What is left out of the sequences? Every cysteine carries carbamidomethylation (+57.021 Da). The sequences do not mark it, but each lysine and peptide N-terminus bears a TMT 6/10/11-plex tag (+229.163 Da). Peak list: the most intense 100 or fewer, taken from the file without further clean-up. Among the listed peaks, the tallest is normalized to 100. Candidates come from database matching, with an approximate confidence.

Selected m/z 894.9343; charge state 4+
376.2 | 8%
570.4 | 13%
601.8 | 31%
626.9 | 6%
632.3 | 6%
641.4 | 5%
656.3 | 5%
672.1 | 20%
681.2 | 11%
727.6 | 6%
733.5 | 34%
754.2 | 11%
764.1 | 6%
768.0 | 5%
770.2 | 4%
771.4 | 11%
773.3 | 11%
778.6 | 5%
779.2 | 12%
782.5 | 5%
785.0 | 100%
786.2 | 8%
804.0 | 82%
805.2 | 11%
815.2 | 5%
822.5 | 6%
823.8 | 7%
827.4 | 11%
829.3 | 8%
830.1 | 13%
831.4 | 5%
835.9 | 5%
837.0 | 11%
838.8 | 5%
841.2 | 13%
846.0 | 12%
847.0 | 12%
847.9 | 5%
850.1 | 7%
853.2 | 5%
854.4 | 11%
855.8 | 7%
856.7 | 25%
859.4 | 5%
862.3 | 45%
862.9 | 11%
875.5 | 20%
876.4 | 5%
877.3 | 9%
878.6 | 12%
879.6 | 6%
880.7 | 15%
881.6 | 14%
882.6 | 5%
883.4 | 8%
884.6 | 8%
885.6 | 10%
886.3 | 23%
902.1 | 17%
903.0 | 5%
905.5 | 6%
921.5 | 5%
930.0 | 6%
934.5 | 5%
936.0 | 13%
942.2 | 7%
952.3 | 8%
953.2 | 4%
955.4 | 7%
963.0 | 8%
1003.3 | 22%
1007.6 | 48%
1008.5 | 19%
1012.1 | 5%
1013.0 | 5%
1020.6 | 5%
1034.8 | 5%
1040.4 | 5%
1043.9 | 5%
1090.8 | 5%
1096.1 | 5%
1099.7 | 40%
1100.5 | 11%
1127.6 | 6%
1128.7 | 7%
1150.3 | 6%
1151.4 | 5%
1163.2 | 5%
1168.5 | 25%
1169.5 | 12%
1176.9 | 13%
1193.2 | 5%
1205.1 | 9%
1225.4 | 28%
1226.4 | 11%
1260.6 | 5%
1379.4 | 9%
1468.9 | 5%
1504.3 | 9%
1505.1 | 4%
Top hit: QNS[+79.9663]DPTSEGPGPSPNPPAWVRPDNEAPPK - 0.70 / QNSDPTS[+79.9663]EGPGPSPNPPAWVRPDNEAPPK - 0.15 / QNSDPT[+79.9663]SEGPGPSPNPPAWVRPDNEAPPK - 0.10
Positional isomers that this scan does not fully resolve.
From protein: Misshapen-like kinase 1 (MINK1, Q8N4C8); Neutral mass: 3575.708 Da
Marked peaks, taking the likeliest candidate: 376.2 y1+ | 570.4 y3+ | 601.8 y14+++ | 641.4 y4+ | 656.3 b4-H3PO4+ | 672.1 y16+++ | 733.5 y18+++ | 754.2 b4+ | 785.0 y20+++ | 804.0 y21+++ | 805.2 y12++ | 847.0 y22+++ | 854.4 b6-H3PO4+ | 902.1 y14++ | 936.0 b17-H3PO4++ or y25-H2O+++ | 952.3 b6+ | 953.2 b6+ isotope | 1007.6 y16++ | 1020.6 b18++ | 1099.7 y18++ | 1127.6 b9-H3PO4+ | 1163.2 b20++ | 1168.5 b8+ | 1169.5 b8+ isotope | 1176.9 y20++ | 1205.1 y21++ | 1225.4 b9+ | 1226.4 b9+ isotope | 1379.4 b11+ | 1468.9 b25++ | 1504.3 b26++ or y27-H3PO4++

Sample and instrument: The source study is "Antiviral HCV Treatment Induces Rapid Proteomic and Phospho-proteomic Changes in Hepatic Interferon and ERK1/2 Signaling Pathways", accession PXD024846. Species: Homo sapiens. Sample details: material: liver biopsy; clinical group: chronic hepatitis C virus infection; treatment: before and after direct-acting antiviral therapy mixed in TMT plex. Data acquired on Orbitrap Fusion. Fragments were measured at unit resolution, so match them within 0.5 m/z.